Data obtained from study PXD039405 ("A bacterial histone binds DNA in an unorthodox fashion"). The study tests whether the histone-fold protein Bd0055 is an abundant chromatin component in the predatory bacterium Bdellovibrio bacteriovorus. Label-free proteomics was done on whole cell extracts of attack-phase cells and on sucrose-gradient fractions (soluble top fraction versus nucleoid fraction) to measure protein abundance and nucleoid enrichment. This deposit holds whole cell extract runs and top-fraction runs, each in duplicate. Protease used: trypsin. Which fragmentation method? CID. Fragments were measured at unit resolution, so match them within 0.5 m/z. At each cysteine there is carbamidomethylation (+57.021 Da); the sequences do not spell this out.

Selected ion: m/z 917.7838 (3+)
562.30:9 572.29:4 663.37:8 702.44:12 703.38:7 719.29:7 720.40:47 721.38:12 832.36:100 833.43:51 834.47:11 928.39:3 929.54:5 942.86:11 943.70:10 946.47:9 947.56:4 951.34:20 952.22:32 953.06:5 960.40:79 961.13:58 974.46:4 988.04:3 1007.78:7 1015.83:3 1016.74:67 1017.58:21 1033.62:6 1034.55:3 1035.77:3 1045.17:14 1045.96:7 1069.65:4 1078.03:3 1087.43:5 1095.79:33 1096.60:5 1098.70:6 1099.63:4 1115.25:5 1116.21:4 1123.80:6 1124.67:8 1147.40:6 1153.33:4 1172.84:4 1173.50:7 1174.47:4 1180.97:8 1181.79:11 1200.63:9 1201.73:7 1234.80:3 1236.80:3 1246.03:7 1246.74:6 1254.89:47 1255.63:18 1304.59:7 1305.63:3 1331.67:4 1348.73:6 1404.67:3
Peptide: HGYTEMIPPFMVNSNSLLGTGNFPK
Match probability: 99%
Could also be: none close
PTMs: none; Monoisotopic mass: 2750.3196 Da; Organism: Bdellovibrio bacteriovorus
Fragment assignments: 832.36 -> b7; 960.40 -> y18 2+ or b17 2+; 1016.74 -> b18 2+; 833.43 -> y8; 1254.89 -> b23 2+; 720.40 -> y7; 1095.79 -> b20 2+; 1045.17 -> b19 2+; 721.38 -> y7 isotope; 702.44 -> b12 2+; 834.47 -> y8 isotope; 562.30 -> y5; 946.47 -> y9; 663.37 -> y6; 1173.50 -> b10; 719.29 -> b6; 1304.59 -> b11; 1033.62 -> y10; 1348.73 -> y13; 947.56 -> y9 isotope; 1331.67 -> y13-NH3; 1174.47 -> b10 isotope; 1305.63 -> b11 isotope; 1034.55 -> y10 isotope